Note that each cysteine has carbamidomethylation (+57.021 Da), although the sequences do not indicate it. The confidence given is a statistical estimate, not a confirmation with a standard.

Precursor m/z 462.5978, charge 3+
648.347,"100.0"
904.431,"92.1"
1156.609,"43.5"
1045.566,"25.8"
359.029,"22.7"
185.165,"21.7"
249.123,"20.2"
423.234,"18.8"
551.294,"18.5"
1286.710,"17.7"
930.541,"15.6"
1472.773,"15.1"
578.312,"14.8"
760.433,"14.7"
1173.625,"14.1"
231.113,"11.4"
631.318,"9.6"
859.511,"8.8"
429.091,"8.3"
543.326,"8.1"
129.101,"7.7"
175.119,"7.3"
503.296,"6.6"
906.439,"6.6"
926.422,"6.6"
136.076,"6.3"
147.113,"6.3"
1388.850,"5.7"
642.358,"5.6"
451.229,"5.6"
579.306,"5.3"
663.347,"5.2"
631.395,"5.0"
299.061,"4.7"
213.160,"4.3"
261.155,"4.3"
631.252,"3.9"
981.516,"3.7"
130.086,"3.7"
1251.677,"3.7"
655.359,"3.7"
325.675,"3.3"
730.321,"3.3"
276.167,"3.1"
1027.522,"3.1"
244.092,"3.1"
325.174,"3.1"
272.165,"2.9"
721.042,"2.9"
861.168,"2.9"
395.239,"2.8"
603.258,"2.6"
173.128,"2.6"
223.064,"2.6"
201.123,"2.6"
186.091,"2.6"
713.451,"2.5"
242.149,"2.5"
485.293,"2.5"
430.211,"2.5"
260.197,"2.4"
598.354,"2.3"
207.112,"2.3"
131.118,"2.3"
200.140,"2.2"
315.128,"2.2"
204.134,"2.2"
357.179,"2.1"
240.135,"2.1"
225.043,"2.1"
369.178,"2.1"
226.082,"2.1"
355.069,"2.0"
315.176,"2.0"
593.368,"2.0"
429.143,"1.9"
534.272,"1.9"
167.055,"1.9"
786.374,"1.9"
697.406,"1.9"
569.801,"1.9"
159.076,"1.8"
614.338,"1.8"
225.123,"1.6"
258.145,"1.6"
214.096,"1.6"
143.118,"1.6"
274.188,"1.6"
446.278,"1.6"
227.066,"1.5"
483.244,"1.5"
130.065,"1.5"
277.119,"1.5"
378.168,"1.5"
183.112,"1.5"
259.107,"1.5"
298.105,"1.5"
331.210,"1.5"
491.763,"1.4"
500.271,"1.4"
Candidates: {"VLQDAVEKGWIK": "99%"}
Modified residues: none
Share of listed intensity explained: 30%
Backbone bonds with an ion: 11 of 11
Protein match: 2-dehydropantolactone reductase (CAALFM_C306860CA, Q5ADM5)
Protein positions: 130-141
Protein's organism: Candida albicans
Measured neutral mass: 1384.772 Da
Order not fixed by the main ion series: none
Assigned peaks:
  129.101 y1-H2O
  130.086 y1-NH3
  147.113 y1
  185.165 a2
  213.160 b2
  260.197 y2
  315.128 int QDA
  357.179 int LQD
  446.278 y3
  503.296 y4
  578.312 y10-H2O^2+
  631.395 y5
  760.433 y6
  859.511 y7
  930.541 y8
  1045.566 y9
  1156.609 y10-NH3
  1173.625 y10
  1286.710 y11

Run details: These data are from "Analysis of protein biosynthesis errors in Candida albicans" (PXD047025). Taxon: Candida albicans. The sample: strain: T0; genotype: wild type; material: cells; medium: YPD; time: exponential phase (OD 1.0-1.5). The protease here was trypsin. The instrument used was Q Exactive.